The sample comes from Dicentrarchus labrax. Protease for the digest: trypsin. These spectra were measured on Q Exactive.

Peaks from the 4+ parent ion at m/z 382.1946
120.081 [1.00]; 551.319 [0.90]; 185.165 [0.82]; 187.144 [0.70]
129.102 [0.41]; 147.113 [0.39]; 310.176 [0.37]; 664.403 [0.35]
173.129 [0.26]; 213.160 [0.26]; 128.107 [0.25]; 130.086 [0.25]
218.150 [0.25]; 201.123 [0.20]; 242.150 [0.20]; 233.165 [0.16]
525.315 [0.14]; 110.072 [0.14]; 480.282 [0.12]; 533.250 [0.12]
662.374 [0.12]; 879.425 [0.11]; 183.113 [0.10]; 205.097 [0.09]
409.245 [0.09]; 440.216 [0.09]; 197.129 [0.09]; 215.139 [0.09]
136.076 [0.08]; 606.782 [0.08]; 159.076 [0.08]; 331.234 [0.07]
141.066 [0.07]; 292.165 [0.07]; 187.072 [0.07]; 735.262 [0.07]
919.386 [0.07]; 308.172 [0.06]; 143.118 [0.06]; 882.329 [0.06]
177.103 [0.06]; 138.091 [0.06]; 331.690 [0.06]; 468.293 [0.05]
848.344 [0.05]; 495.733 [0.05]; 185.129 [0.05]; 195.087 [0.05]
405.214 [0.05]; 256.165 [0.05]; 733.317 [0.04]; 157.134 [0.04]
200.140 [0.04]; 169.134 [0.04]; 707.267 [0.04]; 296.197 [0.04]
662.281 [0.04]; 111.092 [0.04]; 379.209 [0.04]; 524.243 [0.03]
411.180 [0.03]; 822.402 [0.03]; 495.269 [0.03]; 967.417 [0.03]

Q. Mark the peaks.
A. 147.11: y_1 +K, 218.15: y_2 +A, 331.23: y_3 +L, 468.29: y_4 +H, 525.32: y_5 +G, 662.37: y_6 +H, 331.69: y_6^2+, 822.40: y_7 +C[Carbamidomethyl], 879.43: y_8 +G, 440.22: y_8^2+, 533.25: y_10^2+ +GE, 606.78: y_11^2+ +F, 201.12: b_2 +VT, 129.10: y_1-18, 130.09: y_1-17, 200.14: y_2-18, 495.73: y_9-18^2+, 524.24: y_10-18^2+, 183.11: b_2-18, 296.20: b_3-18, 173.13: a_2, 308.17: internal-GHL, 379.21: internal-GHLA, 110.07: imm. H, 120.08: imm. F

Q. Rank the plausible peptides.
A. VTLFGEGC[Carbamidomethyl]HGHLAK
Est. probability: 99%

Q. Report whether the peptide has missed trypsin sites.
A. There are none.